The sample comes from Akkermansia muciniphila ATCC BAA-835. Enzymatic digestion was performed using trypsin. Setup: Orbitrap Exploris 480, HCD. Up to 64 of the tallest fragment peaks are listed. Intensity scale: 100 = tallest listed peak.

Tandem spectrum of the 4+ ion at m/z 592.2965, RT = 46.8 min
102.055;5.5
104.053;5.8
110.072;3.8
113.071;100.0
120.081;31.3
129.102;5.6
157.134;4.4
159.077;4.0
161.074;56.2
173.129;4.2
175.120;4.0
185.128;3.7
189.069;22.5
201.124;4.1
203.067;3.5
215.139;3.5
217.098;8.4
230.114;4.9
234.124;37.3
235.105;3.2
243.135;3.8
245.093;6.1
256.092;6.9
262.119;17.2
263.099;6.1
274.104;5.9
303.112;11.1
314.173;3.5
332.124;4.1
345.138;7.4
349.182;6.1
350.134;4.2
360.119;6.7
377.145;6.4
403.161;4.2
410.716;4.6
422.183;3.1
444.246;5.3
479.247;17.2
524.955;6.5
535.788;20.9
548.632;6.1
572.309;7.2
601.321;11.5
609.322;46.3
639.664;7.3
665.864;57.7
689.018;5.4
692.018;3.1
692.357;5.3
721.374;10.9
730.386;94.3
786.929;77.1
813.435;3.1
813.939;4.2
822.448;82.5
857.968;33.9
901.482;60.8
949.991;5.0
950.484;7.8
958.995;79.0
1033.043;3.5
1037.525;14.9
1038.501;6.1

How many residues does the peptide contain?
Length: 21 residues.

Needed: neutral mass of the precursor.
The value is 2365.157 Da, the product of (m/z − 1.00728) and 4.

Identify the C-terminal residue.
Arginine, symbol R.

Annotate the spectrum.
175.120 y(1) +R, 349.182 y(3) +SS, 410.716 y(7)++, 479.247 y(8)++ +H, 535.788 y(9)++ +I, 609.322 y(10)++ +F, 665.864 y(11)++ +L, 444.246 y(11)+++, 730.386 y(12)++ +E, 786.929 y(13)++ +L, 524.955 y(13)+++, 822.448 y(14)++ +A, 548.632 y(14)+++, 857.968 y(15)++ +A, 572.309 y(15)+++, 901.482 y(16)++ +S, 601.321 y(16)+++, 958.995 y(17)++ +D, 639.664 y(17)+++, 189.069 b(2) +GM, 303.112 b(3) +N, 721.374 y(12)-H2O++, 813.435 y(14)-H2O++, 813.939 y(14)-NH3++, 949.991 y(17)-H2O++, 950.484 y(17)-NH3++, 161.074 a(2), 157.134 int. AL-CO, 159.077 int. SA, 185.128 int. AL, 203.067 int. DS, 215.139 int. LE-CO, 230.114 int. SAA, 234.124 int. NF-CO, 243.135 int. LE, 256.092 int. DSA-H2O, 262.119 int. NF, 274.104 int. DSA, 314.173 int. ALE, 332.124 int. FDS-H2O, 345.138 int. DSAA, 350.134 int. FDS, 377.145 int. NFD, 102.055 imm. E, 104.053 imm. M, 110.072 imm. H, 120.081 imm. F

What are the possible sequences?
GMNFDSAALELFIHRVSESSR, confident

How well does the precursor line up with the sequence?
The mass error is +3.6 ppm, as the calculated m/z is 592.2944.

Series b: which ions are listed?
b2 and b3.